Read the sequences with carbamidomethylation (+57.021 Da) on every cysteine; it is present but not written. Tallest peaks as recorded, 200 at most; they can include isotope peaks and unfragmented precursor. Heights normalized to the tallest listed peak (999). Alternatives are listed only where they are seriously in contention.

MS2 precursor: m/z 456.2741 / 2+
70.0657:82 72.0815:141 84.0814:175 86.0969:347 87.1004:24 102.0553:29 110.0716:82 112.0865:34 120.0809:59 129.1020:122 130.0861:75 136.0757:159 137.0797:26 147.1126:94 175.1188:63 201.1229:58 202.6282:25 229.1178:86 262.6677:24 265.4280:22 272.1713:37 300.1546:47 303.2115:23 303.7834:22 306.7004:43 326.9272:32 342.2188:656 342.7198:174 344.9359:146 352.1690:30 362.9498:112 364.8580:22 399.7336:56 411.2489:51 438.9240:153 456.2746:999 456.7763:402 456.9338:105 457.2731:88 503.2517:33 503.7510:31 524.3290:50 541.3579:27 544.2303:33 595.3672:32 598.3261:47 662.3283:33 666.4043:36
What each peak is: y1 +R (175.1188) | y2 +P (272.1713) | y4 +IR (541.3579) | y5^2 +A (306.7004) | y6^2 +A (342.2188) | y7^2 +D (399.7336) | b2 +LD (229.1178) | b3 +A (300.1546) | y3-17 (411.2489) | y4-17 (524.3290) | y4-17^2 (262.6677) | y5-17 (595.3672) | y6-17 (666.4043) | a2 (201.1229) | p^2 (456.2746) | Imm-P (70.0657) | Imm-L/I (86.0969) | Imm-R-17 (112.0865) | Imm-L/I M+1 (87.1004) | y6^2 M+1 (342.7198) | p^2 M+1 (456.7763)
Candidates, best first:
* LDAAIRPR	secure
Mods: none
Molecular formula: C39H70N14O11
Theoretical neutral mass: 910.5348 Da
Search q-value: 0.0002
From protein: Acetyltransferase (BATR1942_16980, A0ABM5M292)
Position in protein: 370-377
Protein's organism: Bacillus atrophaeus
Residues whose order the peaks leave open: I5-R6

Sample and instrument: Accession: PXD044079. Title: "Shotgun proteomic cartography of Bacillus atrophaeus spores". Sample: Bacillus atrophaeus ATCC 9372. Recorded for this sample: strain: ATCC 9372; material: spores; extract: SDS-PAGE single band, trypsin digest. Peptides were produced with trypsin as the protease. Instrument of acquisition: Q Exactive HF.